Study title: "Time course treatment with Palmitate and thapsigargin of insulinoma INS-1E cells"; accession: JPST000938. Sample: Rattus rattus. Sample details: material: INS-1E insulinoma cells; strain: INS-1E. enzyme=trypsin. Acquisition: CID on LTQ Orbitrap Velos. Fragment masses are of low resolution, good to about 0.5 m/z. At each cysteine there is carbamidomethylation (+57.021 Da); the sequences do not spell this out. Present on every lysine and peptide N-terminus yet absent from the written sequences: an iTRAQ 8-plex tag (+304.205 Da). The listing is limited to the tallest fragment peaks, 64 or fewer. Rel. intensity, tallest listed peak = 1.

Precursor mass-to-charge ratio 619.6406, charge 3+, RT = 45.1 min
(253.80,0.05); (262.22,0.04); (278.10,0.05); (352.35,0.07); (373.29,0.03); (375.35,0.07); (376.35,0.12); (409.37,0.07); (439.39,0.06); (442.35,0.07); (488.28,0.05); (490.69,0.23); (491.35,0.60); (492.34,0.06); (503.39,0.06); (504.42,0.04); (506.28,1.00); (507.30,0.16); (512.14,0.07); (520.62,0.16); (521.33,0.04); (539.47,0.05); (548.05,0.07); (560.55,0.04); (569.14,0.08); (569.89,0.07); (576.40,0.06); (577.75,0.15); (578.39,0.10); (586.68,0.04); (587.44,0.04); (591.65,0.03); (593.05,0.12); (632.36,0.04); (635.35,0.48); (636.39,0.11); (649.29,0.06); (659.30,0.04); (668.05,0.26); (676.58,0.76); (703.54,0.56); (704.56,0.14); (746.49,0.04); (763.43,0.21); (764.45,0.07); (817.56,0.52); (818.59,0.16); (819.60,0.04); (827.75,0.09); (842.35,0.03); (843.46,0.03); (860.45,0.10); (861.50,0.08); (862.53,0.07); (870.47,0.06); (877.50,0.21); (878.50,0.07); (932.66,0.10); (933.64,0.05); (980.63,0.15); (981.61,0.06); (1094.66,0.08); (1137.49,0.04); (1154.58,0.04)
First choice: ADIVNYNQEPM[+15.9949]SR
ID confidence: firm
Modified residues: oxidation on M11; Formula: C71[13C]7H125N22[15N]O27S; Error: -2.2 ppm; Intensity explained: 75%; Bond coverage: 9 of 12; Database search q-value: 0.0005; Precursor neutral mass: 1855.900 Da; Order not fixed by the main ion series: I3-V4, P10-M11, S12-R13
Assignments: y4 (506.28); b9(2+) (676.58); b2 (491.35); b4 (703.54); b5 (817.56); y5 (635.35); b6(2+) (490.69); y6 (763.43); y7 (877.50); y4 M+1 (507.30); b5 M+1 (818.59); y8(2+) (520.62); b6 (980.63); y9(2+) (577.75); b4 M+1 (704.56); b1 (376.35); y5 M+1 (636.39); y7-NH3 (860.45); b7 (1094.66); y7 M+1 (878.50); y6 M+1 (764.45); b7(2+) (548.05); b2 M+1 (492.34); y7(2+) (439.39); a3 (576.40); b6 M+1 (981.61); y4-H2O (488.28); y4(2+) (253.80); y9 (1154.58); y2 (262.22)